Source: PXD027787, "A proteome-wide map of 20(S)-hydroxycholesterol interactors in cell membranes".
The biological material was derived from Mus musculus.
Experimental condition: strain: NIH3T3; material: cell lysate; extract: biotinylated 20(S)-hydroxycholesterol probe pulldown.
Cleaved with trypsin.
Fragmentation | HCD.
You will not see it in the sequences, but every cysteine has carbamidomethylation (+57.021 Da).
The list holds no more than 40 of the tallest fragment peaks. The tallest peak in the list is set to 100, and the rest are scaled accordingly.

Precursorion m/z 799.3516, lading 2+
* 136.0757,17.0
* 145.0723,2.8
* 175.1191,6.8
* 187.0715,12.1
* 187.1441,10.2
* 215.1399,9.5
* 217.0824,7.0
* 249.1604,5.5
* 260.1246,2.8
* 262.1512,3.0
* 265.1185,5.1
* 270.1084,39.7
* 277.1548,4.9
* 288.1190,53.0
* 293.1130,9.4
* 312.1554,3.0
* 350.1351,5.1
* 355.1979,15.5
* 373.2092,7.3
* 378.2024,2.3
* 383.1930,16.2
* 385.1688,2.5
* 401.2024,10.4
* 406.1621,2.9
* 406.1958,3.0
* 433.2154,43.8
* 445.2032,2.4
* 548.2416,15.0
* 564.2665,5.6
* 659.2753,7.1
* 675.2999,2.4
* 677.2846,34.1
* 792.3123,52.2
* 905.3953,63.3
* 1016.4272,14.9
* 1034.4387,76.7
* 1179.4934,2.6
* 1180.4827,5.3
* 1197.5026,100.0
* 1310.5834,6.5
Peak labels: y1 +R at 175.12, y2 +S at 262.15, y4 +GN at 433.22, y5 +D at 548.24, y6 +E at 677.28, y7 +D at 792.31, y8 +L at 905.40, y9 +E at 1034.44, y10 +Y at 1197.50, y11 +L at 1310.58, b2 +AD at 187.07, b3 +T at 288.12, b4 +L at 401.20, b5 +Y at 564.27, y6-18 at 659.28, y9-18 at 1016.43, y10-18 at 1179.49, y10-17 at 1180.48, b3-18 at 270.11, b4-18 at 383.19, b6-18 at 675.30, a3 at 260.12, a4 at 373.21, int TL-28 at 187.14, int TL at 215.14, int DT at 217.08, int LY-28 at 249.16, int YE-28 at 265.12, int LY at 277.15, int YE at 293.11, int TLY at 378.20, int LYE at 406.20, imm(Y) at 136.08
Likeliest peptide: ADTLYELDEDGNSR
Confidence in the match: confident
Other contenders: -
PTMs: none
Error: -1.1 ppm
Explained intensity: 95%
Bond coverage: 11 of 13
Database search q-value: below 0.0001
From protein: GPI ethanolamine phosphate transferase 1 (Pign, Q9R1S3)
Protein positions: 56-69
Protein's organism: Mus musculus
Order taken from the database: A1-D2, G11-N12